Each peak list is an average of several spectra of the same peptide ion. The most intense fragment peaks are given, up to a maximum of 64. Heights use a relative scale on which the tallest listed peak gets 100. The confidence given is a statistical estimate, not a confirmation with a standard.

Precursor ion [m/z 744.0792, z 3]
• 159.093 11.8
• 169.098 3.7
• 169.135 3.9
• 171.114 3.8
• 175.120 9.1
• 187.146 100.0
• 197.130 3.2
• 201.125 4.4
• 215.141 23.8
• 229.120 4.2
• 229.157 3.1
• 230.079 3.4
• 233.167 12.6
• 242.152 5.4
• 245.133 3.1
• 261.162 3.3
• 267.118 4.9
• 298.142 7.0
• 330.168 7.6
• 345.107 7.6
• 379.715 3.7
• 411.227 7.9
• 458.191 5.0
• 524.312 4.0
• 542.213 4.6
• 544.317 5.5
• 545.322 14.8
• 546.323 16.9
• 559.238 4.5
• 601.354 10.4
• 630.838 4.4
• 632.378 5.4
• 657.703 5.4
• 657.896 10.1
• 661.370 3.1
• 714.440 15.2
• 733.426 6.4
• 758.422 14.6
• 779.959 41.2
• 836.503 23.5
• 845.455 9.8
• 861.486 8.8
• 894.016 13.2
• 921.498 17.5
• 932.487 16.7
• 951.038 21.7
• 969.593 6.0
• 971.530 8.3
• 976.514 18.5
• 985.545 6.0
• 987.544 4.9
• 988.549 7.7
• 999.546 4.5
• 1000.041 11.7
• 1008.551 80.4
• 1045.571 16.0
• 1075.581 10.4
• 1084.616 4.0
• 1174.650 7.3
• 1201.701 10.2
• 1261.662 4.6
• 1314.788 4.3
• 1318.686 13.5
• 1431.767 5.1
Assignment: FIKPAELLGWVDQTSLKER
Chance of being right: 0.99
Molecular formula: C103H164N26O29
Monoisotopic mass: 2229.2158 Da
Intensity explained: 21%
Bond coverage: 11 of 18
Taxon: Escherichia coli
Residues whose order the peaks leave open: F1-I2, P4-L7, S15-E18
Interpreted peaks:
* 175.120 = y(1)+
* 632.378 = y(5)+
* 733.426 = y(6)+
* 861.486 = y(7)+
* 976.514 = y(8)+
* 1075.581 = y(9)+
* 1261.662 = y(10)+
* 1318.686 = y(11)+
* 1431.767 = y(12)+
* 921.498 = y(16)++
* 985.545 = y(17)++
* 261.162 = b(2)+
* 969.593 = b(9)+
* 233.167 = a(2)+
* 298.142 = internal PAE
* 411.227 = internal PAEL
* 524.312 = internal PAELL
* 159.093 = imm. W

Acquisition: The sample under study is from Escherichia coli. Ions fragmented via HCD.